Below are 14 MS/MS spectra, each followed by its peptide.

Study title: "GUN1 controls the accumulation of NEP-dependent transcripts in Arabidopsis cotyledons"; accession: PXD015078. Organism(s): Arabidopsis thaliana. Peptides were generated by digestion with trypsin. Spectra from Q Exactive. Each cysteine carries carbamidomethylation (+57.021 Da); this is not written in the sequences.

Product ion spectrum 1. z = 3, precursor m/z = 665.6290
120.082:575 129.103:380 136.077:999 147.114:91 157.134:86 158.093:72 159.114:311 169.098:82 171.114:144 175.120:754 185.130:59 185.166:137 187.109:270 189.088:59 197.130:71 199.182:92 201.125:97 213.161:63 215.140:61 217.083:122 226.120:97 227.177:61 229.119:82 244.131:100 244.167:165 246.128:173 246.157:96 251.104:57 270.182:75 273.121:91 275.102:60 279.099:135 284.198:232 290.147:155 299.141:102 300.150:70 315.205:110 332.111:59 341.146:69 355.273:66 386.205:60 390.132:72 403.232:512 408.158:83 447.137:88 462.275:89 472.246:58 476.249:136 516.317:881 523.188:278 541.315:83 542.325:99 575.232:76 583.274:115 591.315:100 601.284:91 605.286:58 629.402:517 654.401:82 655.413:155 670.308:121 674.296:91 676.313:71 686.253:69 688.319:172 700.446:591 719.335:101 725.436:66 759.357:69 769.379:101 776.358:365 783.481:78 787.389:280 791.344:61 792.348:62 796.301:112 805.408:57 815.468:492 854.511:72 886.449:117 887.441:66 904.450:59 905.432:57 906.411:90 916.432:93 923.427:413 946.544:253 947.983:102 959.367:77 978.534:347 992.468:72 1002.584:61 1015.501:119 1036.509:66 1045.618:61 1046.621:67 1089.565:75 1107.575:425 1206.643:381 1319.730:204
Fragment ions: imm(Y) = 136.077 | y1 = 175.120 | imm(F) = 120.082 | y8 = 923.427 | y7 = 776.358 | int PYM(ox)D = 523.188 | a2 = 246.128 | y4 = 476.249 | b6 = 796.301 | y6 = 719.335 | y2 = 246.157 | int PYM(ox) = 408.158 | b7 = 959.367 | y1-NH3 = 158.093 | int PYM(ox)DY = 686.253 | y9 = 1036.509 | y5 = 605.286
Possible peptides:
1. CLPYM(ox)DYIFGNETEAR 0.99
PTMs: oxidation on M5
Precursor mass error: +5.1 ppm
Share of listed intensity explained: 27%
Bonds covered: 9 of 15

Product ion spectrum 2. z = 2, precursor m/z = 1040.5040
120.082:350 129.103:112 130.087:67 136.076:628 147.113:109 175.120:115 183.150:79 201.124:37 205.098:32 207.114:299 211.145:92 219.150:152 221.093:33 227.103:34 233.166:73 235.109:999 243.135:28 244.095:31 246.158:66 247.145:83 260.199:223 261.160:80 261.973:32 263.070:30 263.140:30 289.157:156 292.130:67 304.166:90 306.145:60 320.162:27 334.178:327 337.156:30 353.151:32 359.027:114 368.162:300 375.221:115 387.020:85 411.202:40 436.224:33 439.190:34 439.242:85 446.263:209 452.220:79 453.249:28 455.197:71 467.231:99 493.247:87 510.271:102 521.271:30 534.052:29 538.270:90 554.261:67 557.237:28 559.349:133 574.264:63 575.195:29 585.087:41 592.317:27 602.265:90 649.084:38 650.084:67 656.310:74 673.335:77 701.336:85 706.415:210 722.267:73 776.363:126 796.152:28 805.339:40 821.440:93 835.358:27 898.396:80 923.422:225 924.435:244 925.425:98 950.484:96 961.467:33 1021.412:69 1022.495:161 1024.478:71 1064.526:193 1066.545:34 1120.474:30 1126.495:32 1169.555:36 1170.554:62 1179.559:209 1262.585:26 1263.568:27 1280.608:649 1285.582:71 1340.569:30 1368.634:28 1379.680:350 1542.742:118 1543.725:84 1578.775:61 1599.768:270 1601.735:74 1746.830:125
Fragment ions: b2 = 235.109 | y11 = 1280.608 | imm(Y) = 136.076 | imm(F) = 120.082 | y12 = 1379.680 | b3 = 334.178 | int FGY = 368.162 | a2 = 207.114 | y14 = 1599.768 | y2 = 260.199 | y6 = 706.415 | y4 = 446.263 | y10 = 1179.559 | y9 = 1064.526 | int VF-CO = 219.150 | y5 = 559.349 | y15 = 1746.830 | y13 = 1542.742 | y3 = 375.221 | y1-H2O = 129.103 | y1 = 147.113 | a5 = 510.271 | int VFGY = 467.231 | y8 = 950.484 | y7 = 821.440 | int VFG = 304.166 | b5 = 538.270 | b6 = 701.336 | int VF = 247.145 | int FL = 261.160 | a6 = 673.335 | int FL-CO = 233.166 | y1-NH3 = 130.087 | int VT = 201.124 | int GY = 221.093 | int FG = 205.098 | int NE = 244.095 | int YV = 263.140 | y11-NH3 = 1263.568 | int GYV = 320.162 | y11-H2O = 1262.585
Possible peptides:
1. YAVFGYVTDNEDFLADLK 0.99
PTMs: none
Precursor mass error: +4.7 ppm
Share of listed intensity explained: 65%
Bonds covered: 16 of 17

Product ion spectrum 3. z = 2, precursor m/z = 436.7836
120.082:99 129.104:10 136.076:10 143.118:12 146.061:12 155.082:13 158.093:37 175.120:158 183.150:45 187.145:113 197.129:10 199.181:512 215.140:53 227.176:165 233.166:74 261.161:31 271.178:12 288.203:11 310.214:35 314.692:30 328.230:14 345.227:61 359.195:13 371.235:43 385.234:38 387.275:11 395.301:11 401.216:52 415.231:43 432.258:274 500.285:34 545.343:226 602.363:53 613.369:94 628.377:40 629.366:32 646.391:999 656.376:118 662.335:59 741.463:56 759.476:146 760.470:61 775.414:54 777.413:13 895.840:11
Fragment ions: y6 = 646.391 | a2 = 199.181 | y4 = 432.258 | y5 = 545.343 | b2 = 227.176 | y1 = 175.120 | y7 = 759.476 | int LT-CO = 187.145 | y3 = 345.227 | y7-H2O = 741.463 | int LT = 215.140 | y7-H2O^2 = 371.235 | y4-NH3 = 415.231 | y6-H2O = 628.377 | y1-NH3 = 158.093 | b3-H2O = 310.214 | y6-NH3 = 629.366 | y6-H2O^2 = 314.692 | int TLSG = 359.195 | y2-NH3 = 271.178 | y2 = 288.203 | int LT-H2O = 197.129
Possible peptides:
1. LLTLSGLR 0.99
PTMs: none
Precursor mass error: +4.1 ppm
Share of listed intensity explained: 77%
Bonds covered: 7 of 7

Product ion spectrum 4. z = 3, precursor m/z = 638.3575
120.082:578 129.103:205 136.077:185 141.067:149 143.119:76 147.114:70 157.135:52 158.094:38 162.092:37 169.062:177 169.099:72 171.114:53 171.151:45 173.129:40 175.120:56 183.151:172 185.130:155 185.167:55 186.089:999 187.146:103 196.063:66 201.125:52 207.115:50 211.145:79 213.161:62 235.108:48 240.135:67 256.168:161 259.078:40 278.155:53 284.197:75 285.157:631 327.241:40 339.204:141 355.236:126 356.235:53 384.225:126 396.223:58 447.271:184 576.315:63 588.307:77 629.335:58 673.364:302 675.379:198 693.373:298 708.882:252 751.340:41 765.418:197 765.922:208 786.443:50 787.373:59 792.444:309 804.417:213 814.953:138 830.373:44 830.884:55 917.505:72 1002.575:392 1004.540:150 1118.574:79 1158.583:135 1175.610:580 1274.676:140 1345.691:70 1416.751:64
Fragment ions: b2 = 186.089 | b3 = 285.157 | y11 = 1175.610 | y13^2 = 673.364 | y14^2 = 708.882 | y7 = 804.417 | y15^2 iso1 = 765.922 | y1-H2O = 129.103 | y6 = 675.379 | y15^2 = 765.418 | y4 = 447.271 | b2-NH3 = 169.062 | int IAA = 256.168 | int IA = 185.130 | y9 = 1004.540 | y12 = 1274.676 | y16^2 = 814.953 | y11-NH3 = 1158.583 | b4 = 384.225 | int VIAA = 355.236 | y10 = 1118.574 | y11^2 = 588.307 | int AV-CO = 143.119 | int VIA = 284.197 | y8 = 917.505 | y13 = 1345.691 | y1 = 147.114 | y14 = 1416.751 | y5 = 576.315 | int VI = 213.161 | y12-NH3^2 = 629.335 | int VI-CO = 185.167 | int AV = 171.114 | int SL = 201.125 | int IA-CO = 157.135 | int SL-CO = 173.129 | a2 = 158.094
Possible peptides:
1. ANVVIAAVGNSLEVEGSRK 0.99
PTMs: none
Precursor mass error: +6.7 ppm
Share of listed intensity explained: 66%
Bonds covered: 15 of 18
Protein: Protein DJ-1 homolog A (DJ1A, Q9FPF0)

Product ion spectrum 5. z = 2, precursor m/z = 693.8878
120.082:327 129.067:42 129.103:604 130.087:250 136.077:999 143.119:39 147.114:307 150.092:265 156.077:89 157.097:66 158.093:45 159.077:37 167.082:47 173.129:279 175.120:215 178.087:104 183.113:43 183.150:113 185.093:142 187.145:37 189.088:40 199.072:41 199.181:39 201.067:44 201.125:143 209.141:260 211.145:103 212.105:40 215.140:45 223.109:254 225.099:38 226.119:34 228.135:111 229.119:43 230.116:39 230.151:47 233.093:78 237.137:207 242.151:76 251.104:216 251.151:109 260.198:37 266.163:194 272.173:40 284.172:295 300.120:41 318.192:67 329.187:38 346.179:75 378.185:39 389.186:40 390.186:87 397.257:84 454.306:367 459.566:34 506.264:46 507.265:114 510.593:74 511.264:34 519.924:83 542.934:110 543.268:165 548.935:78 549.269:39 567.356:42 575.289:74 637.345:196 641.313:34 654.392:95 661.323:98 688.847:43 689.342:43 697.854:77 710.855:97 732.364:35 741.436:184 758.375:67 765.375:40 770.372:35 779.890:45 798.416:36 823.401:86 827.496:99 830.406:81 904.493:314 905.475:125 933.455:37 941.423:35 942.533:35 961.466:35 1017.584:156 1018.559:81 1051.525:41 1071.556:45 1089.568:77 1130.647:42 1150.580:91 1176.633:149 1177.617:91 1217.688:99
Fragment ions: y1-H2O = 129.103 | y4 = 454.306 | imm(F) = 120.082 | y1 = 147.114 | y1-NH3 = 130.087 | y12^2 = 637.345 | y11 = 1176.633 | a9 = 905.475 | a2 = 183.150 | b2 = 211.145 | y8 = 827.496 | y2 = 260.198 | b9 = 933.455 | y9 = 942.533
Possible peptides:
1. LPSFDGTSKPPLK 0.99
PTMs: none
Precursor mass error: +4.0 ppm
Share of listed intensity explained: 25%
Bonds covered: 7 of 12
Protein: Uridylate kinase PUMPKIN, chloroplastic (PUMPKIN, Q9LSA9)

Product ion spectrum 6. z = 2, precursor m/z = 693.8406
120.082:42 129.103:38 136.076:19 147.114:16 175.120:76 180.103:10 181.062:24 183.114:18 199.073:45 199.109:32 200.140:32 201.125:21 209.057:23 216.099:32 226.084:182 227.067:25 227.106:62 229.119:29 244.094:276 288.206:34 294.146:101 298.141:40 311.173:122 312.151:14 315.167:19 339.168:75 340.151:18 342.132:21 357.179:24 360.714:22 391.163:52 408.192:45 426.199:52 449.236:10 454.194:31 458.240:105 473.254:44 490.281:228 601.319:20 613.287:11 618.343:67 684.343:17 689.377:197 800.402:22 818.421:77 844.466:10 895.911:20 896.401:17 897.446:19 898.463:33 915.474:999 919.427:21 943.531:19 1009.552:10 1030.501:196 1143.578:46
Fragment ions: y8 = 915.474 | b2 = 244.094 | y4 = 490.281 | y6 = 689.377 | y9 = 1030.501 | b2-H2O = 226.084 | y8^2 = 458.240 | y7 = 818.421 | y1 = 175.120 | b3-H2O = 339.168 | y5 = 618.343 | int PE = 227.106 | int PEAQ = 426.199 | y10 = 1143.578 | y4-NH3 = 473.254 | imm(F) = 120.082 | int PEA = 298.141 | a2 = 216.099 | int PE-CO = 199.109 | b4-H2O = 454.194 | int ID = 229.119 | b2-NH3 = 227.067 | b3 = 357.179 | y7-H2O = 800.402 | int DPE = 342.132 | int ID-CO = 201.125 | y5-NH3 = 601.319 | b3-NH3 = 340.151 | y8-H2O^2 = 449.236
Possible peptides:
1. ENIDPEAQPFAR 0.99
PTMs: none
Precursor mass error: +6.6 ppm
Share of listed intensity explained: 79%
Bonds covered: 8 of 11
Protein: NAD-dependent malic enzyme 1, mitochondrial (NAD-ME1, Q9SIU0)

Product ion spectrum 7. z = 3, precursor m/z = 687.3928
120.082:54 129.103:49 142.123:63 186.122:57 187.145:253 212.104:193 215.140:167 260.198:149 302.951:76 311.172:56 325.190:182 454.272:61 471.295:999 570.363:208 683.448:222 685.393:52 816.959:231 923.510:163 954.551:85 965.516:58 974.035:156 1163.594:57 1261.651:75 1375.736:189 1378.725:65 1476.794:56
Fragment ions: y4 = 471.295 | a2 = 187.145 | y14^2 = 816.959 | y6 = 683.448 | y5 = 570.363 | int PN = 212.104 | int PNL = 325.190 | b2 = 215.140 | y16^2 = 923.510 | y17^2 = 974.035 | y2 = 260.198 | y4-NH3 = 454.272 | y17-NH3^2 = 965.516 | b3-H2O = 311.172 | imm(F) = 120.082 | b6 = 685.393 | y1-H2O = 129.103
Possible peptides:
1. ITNVTRPFFDSVIVPNLK 0.90
PTMs: none
Precursor mass error: +4.8 ppm
Share of listed intensity explained: 82%
Bonds covered: 8 of 17

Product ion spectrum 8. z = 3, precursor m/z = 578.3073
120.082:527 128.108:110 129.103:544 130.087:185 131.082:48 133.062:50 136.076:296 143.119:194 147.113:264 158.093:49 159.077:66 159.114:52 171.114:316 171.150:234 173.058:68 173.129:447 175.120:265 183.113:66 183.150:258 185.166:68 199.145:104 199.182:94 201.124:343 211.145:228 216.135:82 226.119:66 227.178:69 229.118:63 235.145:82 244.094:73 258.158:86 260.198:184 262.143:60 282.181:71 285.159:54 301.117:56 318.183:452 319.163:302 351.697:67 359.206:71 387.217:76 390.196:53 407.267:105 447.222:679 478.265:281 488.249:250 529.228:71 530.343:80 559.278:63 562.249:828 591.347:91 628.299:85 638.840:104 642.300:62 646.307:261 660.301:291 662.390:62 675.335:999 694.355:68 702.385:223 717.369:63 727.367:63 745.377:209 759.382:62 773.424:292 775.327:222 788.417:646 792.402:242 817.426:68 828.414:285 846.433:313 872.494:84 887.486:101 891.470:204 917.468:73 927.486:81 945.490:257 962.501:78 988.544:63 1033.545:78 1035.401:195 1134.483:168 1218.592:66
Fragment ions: y7 = 675.335 | y6 = 562.249 | y5 = 447.222 | y8 = 788.417 | y1-H2O = 129.103 | a2 = 173.129 | b2 = 201.124 | b8 = 846.433 | y3 = 319.163 | b8-H2O = 828.414 | y1 = 147.113 | b9 = 945.490 | b7 = 745.377 | y1-NH3 = 130.087 | y9 = 887.486 | int IL-CO = 199.182 | b5^2 = 258.158 | int SK = 216.135 | b9-H2O = 927.486 | b4 = 387.217 | int DGA = 244.094 | b3-H2O = 282.181 | int IL = 227.178 | int DG = 173.058 | y16^2 = 817.426 | b2-H2O = 183.113 | y12 = 1218.592 | int LD = 229.118 | y14^2 = 717.369 | b7-H2O = 727.367 | y10 = 988.544 | y2 = 262.143 | int DGAG = 301.117 | y4 = 390.196
Possible peptides:
1. VTVSKDDTVILDGAGDK 0.99
PTMs: none
Precursor mass error: +6.3 ppm
Share of listed intensity explained: 50%
Bonds covered: 15 of 16

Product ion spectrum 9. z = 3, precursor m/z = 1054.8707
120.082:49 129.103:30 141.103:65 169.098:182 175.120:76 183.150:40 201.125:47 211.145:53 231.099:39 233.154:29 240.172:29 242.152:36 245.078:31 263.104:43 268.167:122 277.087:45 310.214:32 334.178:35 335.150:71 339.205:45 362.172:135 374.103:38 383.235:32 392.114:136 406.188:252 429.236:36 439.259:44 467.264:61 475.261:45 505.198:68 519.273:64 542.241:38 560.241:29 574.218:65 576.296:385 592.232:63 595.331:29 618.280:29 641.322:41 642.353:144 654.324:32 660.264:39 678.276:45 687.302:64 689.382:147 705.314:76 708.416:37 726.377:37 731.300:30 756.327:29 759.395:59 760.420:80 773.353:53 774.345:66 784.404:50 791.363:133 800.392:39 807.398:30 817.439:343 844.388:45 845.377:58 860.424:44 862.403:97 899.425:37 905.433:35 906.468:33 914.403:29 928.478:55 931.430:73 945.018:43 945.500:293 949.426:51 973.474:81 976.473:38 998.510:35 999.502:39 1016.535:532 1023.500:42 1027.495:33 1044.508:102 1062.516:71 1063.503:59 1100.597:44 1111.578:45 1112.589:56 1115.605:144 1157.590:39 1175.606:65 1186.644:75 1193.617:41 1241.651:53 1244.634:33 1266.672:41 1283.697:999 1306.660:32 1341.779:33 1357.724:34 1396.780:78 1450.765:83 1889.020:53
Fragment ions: y13 = 1283.697 | y10 = 1016.535 | y5 = 576.296 | y8 = 817.439 | y9 = 945.500 | y3 = 406.188 | int PA = 169.098 | y6 = 689.382 | y13^2 = 642.353 | y11 = 1115.605 | int DEM(ox) = 392.114 | b7 = 791.363 | int PAV = 268.167 | b10-H2O = 1044.508 | b8 = 862.403 | y7 = 760.420 | y14 = 1396.780 | y1 = 175.120 | y12 = 1186.644 | b9-H2O = 931.430 | b10 = 1062.516 | y2 = 335.150 | int LDEM(ox) = 505.198 | b7-NH3 = 774.345 | b11 = 1175.606 | int PA-CO = 141.103 | y4 = 519.273 | int PAVAQ = 467.264 | b8-NH3 = 845.377 | y9-NH3 = 928.478 | int LP = 211.145 | b7-H2O = 773.353 | b9 = 949.426 | b2 = 201.125 | int EM(ox) = 277.087 | int PAVA = 339.205 | b8-H2O = 844.388 | y13-NH3 = 1266.672 | int LP-CO = 183.150 | y10-NH3 = 999.502 | int TE = 231.099 | b11-H2O = 1157.590 | int DEM(ox)-H2O = 374.103 | int LSLD = 429.236 | int AVA = 242.152 | b13-H2O = 1357.724 | b12-H2O = 1244.634 | int DE = 245.078 | b5-H2O = 560.241
Possible peptides:
1. LSM(ox)TENVASILSLDEM(ox)LPAVAQGAIGIACR 0.99
PTMs: oxidation on M3 and oxidation on M16
Precursor mass error: +4.2 ppm
Share of listed intensity explained: 72%
Bonds covered: 20 of 29

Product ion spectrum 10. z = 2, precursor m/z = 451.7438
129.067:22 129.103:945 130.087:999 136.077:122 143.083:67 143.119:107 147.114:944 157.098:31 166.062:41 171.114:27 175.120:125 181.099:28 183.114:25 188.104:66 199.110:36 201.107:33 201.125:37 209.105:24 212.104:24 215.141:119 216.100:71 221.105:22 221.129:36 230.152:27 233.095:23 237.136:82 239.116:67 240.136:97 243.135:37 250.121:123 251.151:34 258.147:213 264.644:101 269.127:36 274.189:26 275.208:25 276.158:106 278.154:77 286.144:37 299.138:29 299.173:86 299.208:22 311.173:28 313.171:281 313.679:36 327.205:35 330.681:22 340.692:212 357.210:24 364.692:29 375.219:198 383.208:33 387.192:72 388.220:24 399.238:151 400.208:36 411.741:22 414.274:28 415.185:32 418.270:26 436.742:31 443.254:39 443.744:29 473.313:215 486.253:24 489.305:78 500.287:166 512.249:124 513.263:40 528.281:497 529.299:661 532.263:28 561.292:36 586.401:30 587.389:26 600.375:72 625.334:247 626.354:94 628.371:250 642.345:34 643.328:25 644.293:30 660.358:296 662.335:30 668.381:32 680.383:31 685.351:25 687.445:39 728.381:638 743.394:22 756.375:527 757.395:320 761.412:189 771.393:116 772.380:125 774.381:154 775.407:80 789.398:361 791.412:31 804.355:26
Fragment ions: y1-NH3 = 130.087 | y1-H2O = 129.103 | y1 = 147.114 | a6 = 728.381 | b6 = 756.375 | b4 = 528.281 | y6 = 789.398 | y5 = 660.358 | b5^2 = 313.171 | b5 = 625.334 | a4 = 500.287 | b3 = 399.238 | int EREP = 512.249 | a2 = 215.141 | y6-H2O = 771.393 | b4^2 = 264.644 | y2 = 278.154 | b2 = 243.135 | y5-H2O = 642.345 | int REP = 383.208 | y5-NH3 = 643.328 | y5^2 = 330.681
Possible peptides:
1. IEREPMK 0.99
PTMs: none
Precursor mass error: +4.3 ppm
Share of listed intensity explained: 55%
Bonds covered: 6 of 6

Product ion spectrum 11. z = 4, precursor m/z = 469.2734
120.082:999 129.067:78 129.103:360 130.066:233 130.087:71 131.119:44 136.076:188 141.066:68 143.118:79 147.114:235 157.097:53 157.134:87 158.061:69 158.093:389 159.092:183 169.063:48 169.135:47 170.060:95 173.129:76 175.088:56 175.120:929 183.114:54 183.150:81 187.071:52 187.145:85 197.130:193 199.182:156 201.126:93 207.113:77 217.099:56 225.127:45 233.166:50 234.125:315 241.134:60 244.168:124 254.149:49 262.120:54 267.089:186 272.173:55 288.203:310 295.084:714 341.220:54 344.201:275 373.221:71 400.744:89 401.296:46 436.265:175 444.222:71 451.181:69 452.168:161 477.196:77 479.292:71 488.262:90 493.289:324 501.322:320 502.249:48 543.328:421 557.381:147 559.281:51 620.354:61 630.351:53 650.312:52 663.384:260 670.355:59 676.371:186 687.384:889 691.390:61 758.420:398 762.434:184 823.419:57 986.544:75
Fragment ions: y6 = 687.384 | y7 = 758.420 | y1-H2O = 129.103 | b10-H2O^2 = 493.289 | y4 = 501.322 | b7-H2O^2 = 344.201 | y1 = 147.114 | b9-H2O^2 = 436.265 | y2 = 244.168 | b8-H2O^2 = 400.744 | b10-NH3 = 986.544 | int GETR = 444.222 | y1-NH3 = 130.087 | y6-NH3 = 670.355 | b2-NH3 = 225.127
Possible peptides:
1. QLAALHALANIAGETRPK 0.90
PTMs: none
Precursor mass error: +5.9 ppm
Share of listed intensity explained: 29%
Bonds covered: 5 of 17

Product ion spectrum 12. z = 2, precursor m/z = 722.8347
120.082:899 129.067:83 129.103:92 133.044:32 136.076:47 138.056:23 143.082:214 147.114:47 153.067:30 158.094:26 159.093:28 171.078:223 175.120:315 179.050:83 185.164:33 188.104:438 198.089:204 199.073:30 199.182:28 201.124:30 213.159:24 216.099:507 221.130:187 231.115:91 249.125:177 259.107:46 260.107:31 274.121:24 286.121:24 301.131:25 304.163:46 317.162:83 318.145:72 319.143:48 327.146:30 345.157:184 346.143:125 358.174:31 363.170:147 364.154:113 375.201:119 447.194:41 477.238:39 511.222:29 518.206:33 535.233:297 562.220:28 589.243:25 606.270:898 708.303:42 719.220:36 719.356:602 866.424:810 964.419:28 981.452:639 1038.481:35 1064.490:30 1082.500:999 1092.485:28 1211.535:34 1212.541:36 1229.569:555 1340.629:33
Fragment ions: y9 = 1082.500 | imm(F) = 120.082 | y5 = 606.270 | y7 = 866.424 | y8 = 981.452 | y6 = 719.356 | y10 = 1229.569 | b2 = 216.099 | a2 = 188.104 | y1 = 175.120 | y4 = 535.233 | b2-H2O = 198.089 | int TF-CO = 221.130 | b3-H2O = 345.157 | int TF = 249.125 | b3 = 363.170 | b3-NH3 = 346.143 | y3 = 375.201 | int FTD = 364.154 | int TF-H2O = 231.115 | y2 = 304.163 | b6-H2O = 708.303 | b4-NH3 = 447.194 | int TDFI = 477.238 | y10-NH3 = 1212.541 | y4-NH3 = 518.206 | imm(C(cam)) = 133.044 | y3-NH3 = 358.174 | y9-H2O = 1064.490 | b2-NH3 = 199.073 | int FTDF = 511.222 | b5-NH3 = 562.220 | y8-NH3 = 964.419 | y1-NH3 = 158.094 | y5-NH3 = 589.243
Possible peptides:
1. NTFTDFIACAER 0.99
PTMs: only the fixed ones
Precursor mass error: +6.6 ppm
Share of listed intensity explained: 85%
Bonds covered: 10 of 11

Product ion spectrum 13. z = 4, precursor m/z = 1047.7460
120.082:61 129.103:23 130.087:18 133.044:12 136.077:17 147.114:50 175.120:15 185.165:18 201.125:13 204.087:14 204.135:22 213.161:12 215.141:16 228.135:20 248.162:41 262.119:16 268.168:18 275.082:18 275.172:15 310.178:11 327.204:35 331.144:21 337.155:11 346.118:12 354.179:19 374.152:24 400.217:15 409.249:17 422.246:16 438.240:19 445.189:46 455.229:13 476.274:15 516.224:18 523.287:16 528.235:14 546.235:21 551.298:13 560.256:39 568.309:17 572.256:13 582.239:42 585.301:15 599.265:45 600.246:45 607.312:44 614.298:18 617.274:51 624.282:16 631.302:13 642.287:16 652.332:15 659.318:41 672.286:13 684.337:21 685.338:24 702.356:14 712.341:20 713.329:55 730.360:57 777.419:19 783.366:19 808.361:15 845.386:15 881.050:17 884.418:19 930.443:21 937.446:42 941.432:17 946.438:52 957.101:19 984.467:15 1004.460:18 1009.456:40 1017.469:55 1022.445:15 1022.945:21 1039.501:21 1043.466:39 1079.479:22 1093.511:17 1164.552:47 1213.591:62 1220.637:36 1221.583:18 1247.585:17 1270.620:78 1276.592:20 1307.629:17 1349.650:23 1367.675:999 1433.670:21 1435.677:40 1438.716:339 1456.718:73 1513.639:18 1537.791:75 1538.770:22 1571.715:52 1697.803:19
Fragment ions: imm(F) = 120.082 | y1 = 147.114 | y5 = 607.312 | y8 = 937.446 | y2 = 248.162 | prec-NH3^4 = 1043.466 | y11 = 1220.637 | y1-H2O = 129.103 | b17^2 iso1 = 1022.945 | y29-NH3^2 = 1697.803 | y7 = 777.419 | y1-NH3 = 130.087 | imm(Y) = 136.077 | b2 = 262.119 | y12-H2O^2 = 652.332 | b17^2 = 1022.445 | y4 = 476.274 | b11^2 = 672.286 | imm(C(cam)) = 133.044
Possible peptides:
1. FNFSHGSHEYHQETLDNLHQAM(ox)LNTGILCAVMLDTK 0.90
PTMs: oxidation on M22
Precursor mass error: +6.0 ppm
Share of listed intensity explained: 13%
Bonds covered: 10 of 35
Protein: Pyruvate kinase (AXX17_At5g55530, A0A178UH02)

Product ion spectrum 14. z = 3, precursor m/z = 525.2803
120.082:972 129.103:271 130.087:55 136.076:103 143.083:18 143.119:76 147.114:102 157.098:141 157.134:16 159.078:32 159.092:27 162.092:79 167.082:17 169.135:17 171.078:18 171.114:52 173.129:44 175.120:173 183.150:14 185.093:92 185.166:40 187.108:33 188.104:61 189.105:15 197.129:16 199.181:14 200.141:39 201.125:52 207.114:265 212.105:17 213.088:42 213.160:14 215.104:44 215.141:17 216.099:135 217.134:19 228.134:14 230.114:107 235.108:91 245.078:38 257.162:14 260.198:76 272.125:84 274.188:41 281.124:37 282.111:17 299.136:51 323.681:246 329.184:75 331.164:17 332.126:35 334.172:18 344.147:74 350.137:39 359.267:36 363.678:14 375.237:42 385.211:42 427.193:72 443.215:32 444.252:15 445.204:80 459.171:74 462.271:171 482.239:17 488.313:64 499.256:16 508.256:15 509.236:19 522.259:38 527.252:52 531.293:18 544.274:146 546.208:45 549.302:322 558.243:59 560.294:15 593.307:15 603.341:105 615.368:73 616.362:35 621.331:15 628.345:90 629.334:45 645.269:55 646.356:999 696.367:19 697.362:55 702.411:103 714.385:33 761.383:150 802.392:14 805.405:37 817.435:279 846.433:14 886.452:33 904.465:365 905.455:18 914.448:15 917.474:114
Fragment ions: y6 = 646.356 | y5 = 549.302 | y6^2 = 323.681 | y1 = 175.120 | y4 = 462.271 | y7 = 761.383 | b5 = 544.274 | b2 = 216.099 | y9 = 917.474 | y6-H2O = 628.345 | int GVD = 272.125 | b4 = 445.204 | int TQV = 329.184 | b4-H2O = 427.193 | a2 = 188.104 | b7-NH3 = 697.362 | b5-NH3 = 527.252 | b3-H2O = 299.136 | y6-NH3 = 629.334 | y3 = 375.237 | int IGVD = 385.211 | y2 = 274.188 | b7 = 714.385 | b7-H2O = 696.367 | y5-H2O = 531.293 | int TTQ = 331.164 | a2 iso1 = 189.105 | y2-NH3 = 257.162
Possible peptides:
1. NTTQVIGVDPSSTVR 0.99
PTMs: none
Precursor mass error: +5.3 ppm
Share of listed intensity explained: 41%
Bonds covered: 12 of 14